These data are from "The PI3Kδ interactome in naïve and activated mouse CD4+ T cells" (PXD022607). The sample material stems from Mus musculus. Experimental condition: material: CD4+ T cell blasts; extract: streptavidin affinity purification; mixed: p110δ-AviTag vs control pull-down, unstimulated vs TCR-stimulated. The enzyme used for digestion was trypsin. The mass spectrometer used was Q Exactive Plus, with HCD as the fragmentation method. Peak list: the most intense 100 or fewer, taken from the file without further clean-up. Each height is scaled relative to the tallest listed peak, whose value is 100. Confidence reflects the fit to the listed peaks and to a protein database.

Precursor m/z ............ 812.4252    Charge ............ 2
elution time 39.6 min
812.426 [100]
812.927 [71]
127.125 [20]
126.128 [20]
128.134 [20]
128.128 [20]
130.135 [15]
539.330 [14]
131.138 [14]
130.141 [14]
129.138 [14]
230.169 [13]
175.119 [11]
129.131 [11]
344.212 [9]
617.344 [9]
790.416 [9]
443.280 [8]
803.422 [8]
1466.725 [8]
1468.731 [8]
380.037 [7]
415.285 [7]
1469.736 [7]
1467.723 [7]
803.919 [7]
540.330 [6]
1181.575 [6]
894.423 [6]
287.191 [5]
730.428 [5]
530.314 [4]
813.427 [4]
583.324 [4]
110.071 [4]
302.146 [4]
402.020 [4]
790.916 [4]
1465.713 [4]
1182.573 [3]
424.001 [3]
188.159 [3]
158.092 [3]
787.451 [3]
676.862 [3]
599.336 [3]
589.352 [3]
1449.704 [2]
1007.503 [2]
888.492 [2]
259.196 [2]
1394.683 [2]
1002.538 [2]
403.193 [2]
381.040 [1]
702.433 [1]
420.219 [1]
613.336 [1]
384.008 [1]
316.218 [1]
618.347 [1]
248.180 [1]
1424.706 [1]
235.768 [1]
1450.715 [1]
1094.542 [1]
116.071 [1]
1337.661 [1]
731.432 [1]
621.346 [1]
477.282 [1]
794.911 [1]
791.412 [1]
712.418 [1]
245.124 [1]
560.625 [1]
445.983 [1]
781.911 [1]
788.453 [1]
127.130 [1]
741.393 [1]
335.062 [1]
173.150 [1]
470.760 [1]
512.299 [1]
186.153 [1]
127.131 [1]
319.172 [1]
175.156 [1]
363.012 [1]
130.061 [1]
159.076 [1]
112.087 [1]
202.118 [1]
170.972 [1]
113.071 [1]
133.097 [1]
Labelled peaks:
mz,ion
175.119,y1 +R
319.172,y3 +GS
420.219,y4 +T
894.423,y9
1007.503,y10 +I
1094.542,y11 +S
1181.575,y12 +S
1337.661,y14 +GV
287.191,b1 +(tmt)-G
344.212,b2 +G
443.280,b3 +V
530.314,b4 +S
617.344,b5 +S
730.428,b6 +I
787.451,b7 +G
888.492,b8 +T
1002.538,b9 +N
158.092,y1-NH3
245.124,y2-NH3
302.146,y3-NH3
403.193,y4-NH3
512.299,b4-H2O
599.336,b5-H2O
712.418,b6-H2O
259.196,a1
316.218,a2
415.285,a3
589.352,a5
702.433,a6
803.422,p-H2O 2+
812.426,p 2+
159.076,internal GT
112.087,imm(R-NH3)
230.169,tag ion
126.128,reporter
127.125,reporter
127.130,reporter
127.131,reporter
128.128,reporter
128.134,reporter
129.131,reporter
129.138,reporter
130.135,reporter
130.141,reporter
131.138,reporter
618.347,b5 iso1
731.432,b6 iso1
788.453,b7 iso1
803.919,p-H2O 2+ iso1
812.927,p 2+ iso1
813.427,p 2+ iso2
1182.573,y12 iso1
Putative peptide: (tmt)-GGVSSIGTNTTTGSR 99%
Chemical formula: C62[13C]4H115N20[15N]O26; Precursor error: -4.2 ppm; Explained intensity: 78%; Bond coverage: 12 of 14; Species: Mus musculus; Order taken from the database: G13-S14